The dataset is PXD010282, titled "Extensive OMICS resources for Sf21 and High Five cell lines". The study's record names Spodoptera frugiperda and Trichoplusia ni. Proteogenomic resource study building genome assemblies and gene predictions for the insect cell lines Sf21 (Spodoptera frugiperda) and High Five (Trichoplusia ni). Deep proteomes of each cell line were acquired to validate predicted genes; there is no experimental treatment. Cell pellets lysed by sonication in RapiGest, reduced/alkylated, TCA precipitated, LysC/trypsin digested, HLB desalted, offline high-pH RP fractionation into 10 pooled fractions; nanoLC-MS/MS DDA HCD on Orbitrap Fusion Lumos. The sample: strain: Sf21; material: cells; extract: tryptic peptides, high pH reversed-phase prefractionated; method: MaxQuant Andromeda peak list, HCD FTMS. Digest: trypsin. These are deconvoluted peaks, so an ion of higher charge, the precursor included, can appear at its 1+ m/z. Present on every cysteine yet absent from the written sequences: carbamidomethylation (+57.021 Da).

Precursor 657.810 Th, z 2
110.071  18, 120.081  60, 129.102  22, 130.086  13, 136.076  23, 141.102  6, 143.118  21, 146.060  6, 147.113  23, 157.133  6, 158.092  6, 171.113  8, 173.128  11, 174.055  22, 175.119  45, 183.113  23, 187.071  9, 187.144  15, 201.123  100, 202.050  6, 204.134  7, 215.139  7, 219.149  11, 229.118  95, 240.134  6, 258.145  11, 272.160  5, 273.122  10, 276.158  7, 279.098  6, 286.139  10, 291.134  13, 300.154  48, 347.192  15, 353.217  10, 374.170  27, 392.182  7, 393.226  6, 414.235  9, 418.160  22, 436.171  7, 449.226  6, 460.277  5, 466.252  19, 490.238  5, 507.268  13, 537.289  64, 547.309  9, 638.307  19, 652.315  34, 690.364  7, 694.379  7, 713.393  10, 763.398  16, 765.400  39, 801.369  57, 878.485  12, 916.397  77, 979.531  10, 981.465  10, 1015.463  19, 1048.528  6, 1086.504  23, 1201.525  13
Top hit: LDAVDYMNAFR [99%]
Theoretical neutral mass: 1313.6074 Da
Explained intensity: 53%
Cleavages seen: 9 of 10
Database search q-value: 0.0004
From protein: SFRICE_000708 (SFRICE_000708, A0A2H1WJD3)
Position in protein: 110-120
Observed mass: 1313.605 Da
Peaks accounted for:
| m/z | ion |
|---|---|
| 120.081 | imm. F |
| 136.076 | imm. Y |
| 143.118 | AV-CO internal |
| 158.092 | y(1)-NH3 |
| 171.113 | AV internal |
| 175.119 | y(1) |
| 187.071 | DA internal |
| 201.123 | a(2) |
| 229.118 | b(2) |
| 272.160 | a(3) |
| 279.098 | DY internal |
| 286.139 | DAV internal |
| 300.154 | b(3) |
| 393.226 | y(3) |
| 490.238 | y(4)-NH3 |
| 507.268 | y(4) |
| 638.307 | y(5) |
| 801.369 | y(6) |
| 916.397 | y(7) |
| 1015.463 | y(8) |
| 1086.504 | y(9) |
| 1201.525 | y(10) |